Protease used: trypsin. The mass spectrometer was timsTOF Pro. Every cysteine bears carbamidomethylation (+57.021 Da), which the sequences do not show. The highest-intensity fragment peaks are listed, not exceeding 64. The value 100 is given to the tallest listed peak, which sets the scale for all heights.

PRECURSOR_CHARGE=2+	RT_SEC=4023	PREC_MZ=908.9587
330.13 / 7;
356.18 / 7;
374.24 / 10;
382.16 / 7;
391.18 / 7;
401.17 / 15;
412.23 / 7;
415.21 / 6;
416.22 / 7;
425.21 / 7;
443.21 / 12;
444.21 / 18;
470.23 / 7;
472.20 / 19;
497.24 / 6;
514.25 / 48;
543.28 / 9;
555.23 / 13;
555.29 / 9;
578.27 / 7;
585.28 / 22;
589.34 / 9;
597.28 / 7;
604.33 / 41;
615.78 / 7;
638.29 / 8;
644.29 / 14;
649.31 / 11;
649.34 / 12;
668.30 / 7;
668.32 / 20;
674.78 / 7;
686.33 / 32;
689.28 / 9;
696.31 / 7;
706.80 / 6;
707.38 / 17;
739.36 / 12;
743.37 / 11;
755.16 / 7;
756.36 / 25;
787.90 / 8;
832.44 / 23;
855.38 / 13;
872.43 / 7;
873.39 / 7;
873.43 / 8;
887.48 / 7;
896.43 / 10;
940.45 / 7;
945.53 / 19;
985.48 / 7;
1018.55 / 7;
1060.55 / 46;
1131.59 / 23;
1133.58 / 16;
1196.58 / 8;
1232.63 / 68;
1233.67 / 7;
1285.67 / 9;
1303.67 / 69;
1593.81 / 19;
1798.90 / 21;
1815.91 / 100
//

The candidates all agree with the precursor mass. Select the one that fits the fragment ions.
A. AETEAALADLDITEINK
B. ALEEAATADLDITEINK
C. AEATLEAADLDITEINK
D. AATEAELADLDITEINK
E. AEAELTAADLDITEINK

Selected: B, ALEEAATADLDITEINK. Matched b and y ions stand at 9 for A, 14 for B, 9 for C, 10 for D and 12 for E.

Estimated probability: 0.99
Identified fragments: y3 = 374.24, int(EEAA) = 401.17, a4 = 415.21, b4-H2O = 425.21, b4 = 443.21, b5 = 514.25, b6 = 585.28, y5 = 604.33, b7-H2O = 668.32, b7 = 686.33, b8-H2O = 739.36, y14-H2O^2 = 743.37, y7 = 832.44, y16^2 = 873.43, y8 = 945.53, b10 = 985.48, y9 = 1060.55, y10 = 1131.59, y11 = 1232.63, y12-H2O = 1285.67, y12 = 1303.67